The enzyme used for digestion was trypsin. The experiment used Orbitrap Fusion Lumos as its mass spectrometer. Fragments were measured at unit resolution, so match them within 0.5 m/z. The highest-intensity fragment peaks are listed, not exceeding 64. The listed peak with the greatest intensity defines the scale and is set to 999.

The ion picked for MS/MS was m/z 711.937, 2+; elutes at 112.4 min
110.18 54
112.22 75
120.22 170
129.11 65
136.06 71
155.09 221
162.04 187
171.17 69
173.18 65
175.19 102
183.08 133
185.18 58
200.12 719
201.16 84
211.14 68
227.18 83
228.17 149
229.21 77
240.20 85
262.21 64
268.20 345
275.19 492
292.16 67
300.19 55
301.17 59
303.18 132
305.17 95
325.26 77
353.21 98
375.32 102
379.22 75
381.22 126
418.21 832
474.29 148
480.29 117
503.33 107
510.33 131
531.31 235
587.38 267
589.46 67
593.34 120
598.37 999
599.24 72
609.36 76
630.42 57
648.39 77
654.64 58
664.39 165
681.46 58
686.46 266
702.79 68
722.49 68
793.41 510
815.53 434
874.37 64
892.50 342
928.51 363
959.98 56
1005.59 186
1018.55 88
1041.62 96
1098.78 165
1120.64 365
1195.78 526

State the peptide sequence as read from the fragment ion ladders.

The precursor has m/z 711.937 and charge 2+, which gives a neutral mass of 1421.859 Da.

y series (read from the C-terminus; start 19.018, water plus a proton):
y1 175.19: +156.17 = R
y2 262.21: +87.02 = S
y3 375.32: +113.11 = L/I
y4 474.29: +98.97 = V
y5 587.38: +113.09 = L/I
y6 686.46: +99.08 = V
y7 815.53: +129.07 = E
y8 928.51: +112.98 = L/I
y9 1041.62: +113.11 = L/I
y10 1098.78: +57.16 = G
y11 1195.78: +97.00 = P
Intact peptide (MH+) less the final y ion: 227.09 = maybe A + R, or K/Q + V, or L/I + N; order not shown

b ions read from the N-terminal end; the starting point is a proton (1.007):
b2 228.17: +227.16 = maybe A + R, or K/Q + V, or L/I + N; order not shown
b3 325.26: +97.09 = P

From these steps alone: <227.16>PGLLEVLVLSR. L is written for L/I.

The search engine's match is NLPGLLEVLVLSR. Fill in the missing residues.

227.16 Da is NL, whose residues add up to 227.127.
Its calculated mass is 1421.861 Da, and the precursor gives 1421.859.

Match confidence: 0.99
Annotated peaks:
175.19: y1
262.21: y2
375.32: y3
474.29: y4
587.38: y5
686.46: y6
815.53: y7
928.51: y8
1041.62: y9
1098.78: y10
1195.78: y11
598.37: y11 2+
228.17: b2
325.26: b3
589.46: y11-H2O 2+
211.14: b2-NH3
200.12: a2